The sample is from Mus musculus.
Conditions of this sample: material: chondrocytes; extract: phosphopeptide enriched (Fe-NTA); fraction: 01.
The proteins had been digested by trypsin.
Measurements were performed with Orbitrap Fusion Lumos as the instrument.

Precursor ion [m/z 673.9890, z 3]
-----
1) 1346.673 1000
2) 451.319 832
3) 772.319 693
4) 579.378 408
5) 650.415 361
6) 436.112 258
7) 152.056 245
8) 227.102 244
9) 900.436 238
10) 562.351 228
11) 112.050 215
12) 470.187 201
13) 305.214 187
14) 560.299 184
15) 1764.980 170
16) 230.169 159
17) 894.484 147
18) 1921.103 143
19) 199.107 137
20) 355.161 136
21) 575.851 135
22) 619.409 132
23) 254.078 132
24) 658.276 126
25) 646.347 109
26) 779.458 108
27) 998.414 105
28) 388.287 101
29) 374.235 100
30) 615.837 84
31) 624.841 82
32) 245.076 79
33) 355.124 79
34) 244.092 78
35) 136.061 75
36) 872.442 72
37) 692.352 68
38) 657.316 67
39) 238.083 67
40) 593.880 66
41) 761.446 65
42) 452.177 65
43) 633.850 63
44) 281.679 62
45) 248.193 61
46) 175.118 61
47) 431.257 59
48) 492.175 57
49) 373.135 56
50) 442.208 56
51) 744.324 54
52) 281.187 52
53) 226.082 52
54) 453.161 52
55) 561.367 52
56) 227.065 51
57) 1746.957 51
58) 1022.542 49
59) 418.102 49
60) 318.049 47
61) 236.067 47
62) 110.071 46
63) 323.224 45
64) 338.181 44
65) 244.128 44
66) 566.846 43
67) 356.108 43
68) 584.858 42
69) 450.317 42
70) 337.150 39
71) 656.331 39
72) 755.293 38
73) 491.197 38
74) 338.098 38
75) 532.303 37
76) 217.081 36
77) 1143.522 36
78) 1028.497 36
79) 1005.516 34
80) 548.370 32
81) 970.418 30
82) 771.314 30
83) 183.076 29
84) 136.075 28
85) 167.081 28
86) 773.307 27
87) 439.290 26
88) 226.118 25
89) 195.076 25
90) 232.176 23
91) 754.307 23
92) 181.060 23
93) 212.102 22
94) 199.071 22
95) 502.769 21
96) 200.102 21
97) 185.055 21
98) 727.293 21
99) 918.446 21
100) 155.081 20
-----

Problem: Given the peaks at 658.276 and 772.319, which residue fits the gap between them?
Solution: The separation is 114.043, consistent with asparagine (N) at residue mass 114.043.

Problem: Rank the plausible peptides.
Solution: (tmtpro)-S(ph)GENPEQDEAQK(tmtpro), 0.99

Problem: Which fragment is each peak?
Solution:
* 281.679 = y2-NH3++
* 305.214 = whole tag
* 337.150 = internal PEQ-H2O
* 355.124 = internal EQD-H2O
* 355.161 = internal PEQ
* 373.135 = internal EQD
* 431.257 = b2-H3PO4
* 451.319 = y1
* 470.187 = internal ENPE
* 502.769 = y6-H2O++
* 560.299 = b3-H3PO4
* 561.367 = y2-H2O
* 562.351 = y2-NH3
* 579.378 = y2
* 650.415 = y3
* 658.276 = b3
* 744.324 = a4
* 754.307 = b4-H2O
* 755.293 = b4-NH3
* 761.446 = y4-H2O
* 772.319 = b4
* 779.458 = y4
* 894.484 = y5
* 900.436 = b6-H3PO4
* 970.418 = a6
* 998.414 = b6
* 1005.516 = y6-NH3
* 1022.542 = y6
* 1028.497 = b7-H3PO4
* 1143.522 = b8-H3PO4

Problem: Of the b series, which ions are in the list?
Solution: b3, b4 and b6.

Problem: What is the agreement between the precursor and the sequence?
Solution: The m/z calculates to 673.9887, so the error is +0.4 ppm.

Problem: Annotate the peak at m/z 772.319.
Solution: The m/z 772.319 peak is b4, meaning the first 4 residues (SGEN), charge 1+.

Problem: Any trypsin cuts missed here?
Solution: No missed sites.